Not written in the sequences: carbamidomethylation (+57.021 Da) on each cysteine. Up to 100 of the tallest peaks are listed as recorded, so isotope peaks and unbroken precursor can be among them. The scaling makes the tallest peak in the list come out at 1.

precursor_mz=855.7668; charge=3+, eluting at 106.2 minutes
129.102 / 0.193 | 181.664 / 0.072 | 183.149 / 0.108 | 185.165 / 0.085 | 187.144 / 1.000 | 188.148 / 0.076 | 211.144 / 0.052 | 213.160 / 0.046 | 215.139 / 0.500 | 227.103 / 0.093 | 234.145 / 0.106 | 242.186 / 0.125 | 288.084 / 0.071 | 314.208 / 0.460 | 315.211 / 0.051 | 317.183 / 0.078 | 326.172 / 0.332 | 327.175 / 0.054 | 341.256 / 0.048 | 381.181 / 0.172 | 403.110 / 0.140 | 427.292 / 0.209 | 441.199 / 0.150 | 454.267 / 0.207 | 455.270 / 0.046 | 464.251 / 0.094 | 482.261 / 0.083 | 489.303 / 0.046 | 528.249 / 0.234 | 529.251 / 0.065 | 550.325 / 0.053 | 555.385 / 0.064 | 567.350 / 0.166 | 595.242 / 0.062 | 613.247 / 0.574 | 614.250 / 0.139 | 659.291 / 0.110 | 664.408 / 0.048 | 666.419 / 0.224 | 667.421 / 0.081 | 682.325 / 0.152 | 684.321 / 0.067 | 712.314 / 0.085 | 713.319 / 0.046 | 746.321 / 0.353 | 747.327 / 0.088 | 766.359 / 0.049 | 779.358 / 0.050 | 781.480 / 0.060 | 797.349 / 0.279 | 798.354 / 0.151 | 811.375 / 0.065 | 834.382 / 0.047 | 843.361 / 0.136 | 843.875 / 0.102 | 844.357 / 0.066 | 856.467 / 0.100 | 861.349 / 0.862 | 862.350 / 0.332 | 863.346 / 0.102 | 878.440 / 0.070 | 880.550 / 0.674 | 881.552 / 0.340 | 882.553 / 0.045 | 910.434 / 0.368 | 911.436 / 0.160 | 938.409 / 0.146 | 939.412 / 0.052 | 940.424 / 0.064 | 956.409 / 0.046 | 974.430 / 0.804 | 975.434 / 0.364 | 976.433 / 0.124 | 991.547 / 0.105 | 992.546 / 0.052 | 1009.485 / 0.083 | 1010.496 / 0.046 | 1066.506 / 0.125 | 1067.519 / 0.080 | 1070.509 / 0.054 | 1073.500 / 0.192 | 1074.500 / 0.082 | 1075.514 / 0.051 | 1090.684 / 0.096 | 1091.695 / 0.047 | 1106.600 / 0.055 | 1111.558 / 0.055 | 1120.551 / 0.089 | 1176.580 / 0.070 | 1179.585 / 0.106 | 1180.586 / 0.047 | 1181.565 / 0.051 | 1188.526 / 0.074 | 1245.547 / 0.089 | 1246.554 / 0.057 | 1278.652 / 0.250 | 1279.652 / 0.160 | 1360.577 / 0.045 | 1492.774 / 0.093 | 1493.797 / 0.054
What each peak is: 187.144 [a(2)]; 861.349 [y(7)]; 974.430 [y(8)]; 880.550 [b(8)]; 613.247 [int. PLDDGD]; 215.139 [b(2)]; 314.208 [b(3)]; 910.434 [y(8)-CH4SO]; 975.434 [y(8) M+1]; 746.321 [y(6)]; 881.552 [b(8) M+1]; 326.172 [int. PEV]; 862.350 [y(7) M+1]; 797.349 [y(7)-CH4SO]; 528.249 [y(4)]; 427.292 [b(4)]; 454.267 [int. KPEV]; 129.102 [y(1)-H2O]; 1073.500 [y(9)]; 381.181 [y(3)]; 911.436 [y(8)-CH4SO M+1]; 682.325 [y(6)-CH4SO]; 798.354 [y(7)-CH4SO M+1]; 441.199 [int. PLDD]; 403.110 [int. DDGD]; 614.250 [int. PLDDGD M+1]; 242.186 [int. LK]; 976.433 [y(8) M+2]; 659.291 [y(5)]; 183.149 [int. PL-CO]; 234.145 [y(2)]; 863.346 [y(7) M+2]; 1090.684 [b(10)]; 464.251 [y(4)-CH4SO]; 227.103 [int. PE]; 1492.774 [b(14)]; 1245.547 [y(11)]; 747.327 [y(6) M+1]; 185.165 [int. IV-CO]; 1074.500 [y(9) M+1]; 317.183 [y(3)-CH4SO]; 188.148 [a(2) M+1]; 1188.526 [y(10)]; 288.084 [int. DDG]; 529.251 [y(4) M+1]; 555.385 [b(5)]; 781.480 [b(7)]; 1246.554 [y(11) M+1]; 327.175 [int. PEV M+1]; 211.144 [int. PL]; 315.211 [b(3) M+1]; 341.256 [int. VLK]; 1091.695 [b(10) M+1]; 455.270 [int. KPEV M+1]; 213.160 [int. IV]; 489.303 [b(9)++]; 1360.577 [y(12)]; 882.553 [b(8) M+2]
Top hit: TIVLKPEVPLDDGDVIDSMFM[Oxidation]SK
Estimated confidence: 99%
Chemical formula: C113H185N25O38S2
Bonds covered: 19 of 22
Protein: Isocitrate dehydrogenase [NADP] 2 (icd-2, O53611)
Species: Mycobacterium tuberculosis
Observed mass: 2564.279 Da

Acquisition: Species of origin: Mycobacterium tuberculosis H37Rv. The peptides result from digestion with trypsin. Note that the instrument was Orbitrap Eclipse.